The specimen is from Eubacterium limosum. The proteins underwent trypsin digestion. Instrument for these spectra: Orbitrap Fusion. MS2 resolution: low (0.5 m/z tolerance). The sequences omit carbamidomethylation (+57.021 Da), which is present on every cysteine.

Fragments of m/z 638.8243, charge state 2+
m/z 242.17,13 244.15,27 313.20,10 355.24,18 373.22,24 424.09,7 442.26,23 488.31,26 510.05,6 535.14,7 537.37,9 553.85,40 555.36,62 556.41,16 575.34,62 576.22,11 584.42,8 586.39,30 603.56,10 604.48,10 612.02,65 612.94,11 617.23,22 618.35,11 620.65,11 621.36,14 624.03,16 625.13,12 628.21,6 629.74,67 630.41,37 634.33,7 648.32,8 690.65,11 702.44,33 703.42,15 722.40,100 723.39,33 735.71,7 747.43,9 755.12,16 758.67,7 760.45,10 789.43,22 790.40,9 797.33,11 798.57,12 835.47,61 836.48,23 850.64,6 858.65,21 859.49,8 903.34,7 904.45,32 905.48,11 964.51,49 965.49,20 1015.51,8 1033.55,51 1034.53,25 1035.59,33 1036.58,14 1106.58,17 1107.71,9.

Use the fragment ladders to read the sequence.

The precursor at m/z 638.8243 with charge 2+ has a neutral mass of 1275.634 Da.

y series read C-terminus first; origin at water plus a proton (19.018):
y2 244.15: +225.13 = a gap (could be K/Q + P, in either order)
y3 373.22: +129.07 = E
y4 488.31: +115.09 = D
y5 575.34: +87.03 = S
y6 722.40: +147.06 = F
y7 835.47: +113.07 = L/I
y8 964.51: +129.04 = E
y9 1035.59: +71.08 = A
y10 1106.58: +70.99 = A
From the last y ion to the whole peptide (MH+): 170.06 = a gap (could be A + V, or G + L/I, in either order)

From the N-terminus, the b series, with one proton (1.007) as its origin:
b? 242.17: +241.16 = a gap (could be K/Q + L/I, in either order)
b? 313.20: +71.03 = A
b? 442.26: +129.06 = E
b? 555.36: +113.10 = L/I
b? 702.44: +147.08 = F
b? 789.43: +86.99 = S
b? 904.45: +115.02 = D
b? 1033.55: +129.10 = E
MH+ minus water minus the last b ion: 225.08 = a gap (could be K/Q + P, in either order)

Reading, N- to C-terminus: {170.06}AAELFSDE{225.13} (unresolved stretches are given as masses). Read L as L or I.

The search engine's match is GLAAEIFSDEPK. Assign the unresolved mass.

The gap of 170.06 is GL, calculated 170.106.
The gap of 225.13 is PK, calculated 225.148.
Calculated mass 1275.635 Da; observed 1275.634 Da.

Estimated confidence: 0.99
Matched peaks: 242.17 [b3]; 244.15 [y2]; 313.20 [b4]; 355.24 [y3-H2O]; 373.22 [y3]; 442.26 [b5]; 488.31 [y4]; 537.37 [b6-H2O]; 553.85 [y10^2]; 555.36 [b6]; 556.41 [b6 iso1]; 575.34 [y5]; 576.22 [y5 iso1]; 629.74 [parent-H2O^2]; 702.44 [b7]; 703.42 [b7 iso1]; 722.40 [y6]; 723.39 [y6 iso1]; 789.43 [b8]; 790.40 [b8 iso1]; 835.47 [y7]; 836.48 [y7 iso1]; 904.45 [b9]; 905.48 [b9 iso1]; 964.51 [y8]; 965.49 [y8 iso1]; 1015.51 [b10-H2O]; 1033.55 [b10]; 1034.53 [b10 iso1]; 1035.59 [y9]; 1036.58 [y9 iso1]; 1106.58 [y10]; 1107.71 [y10 iso1]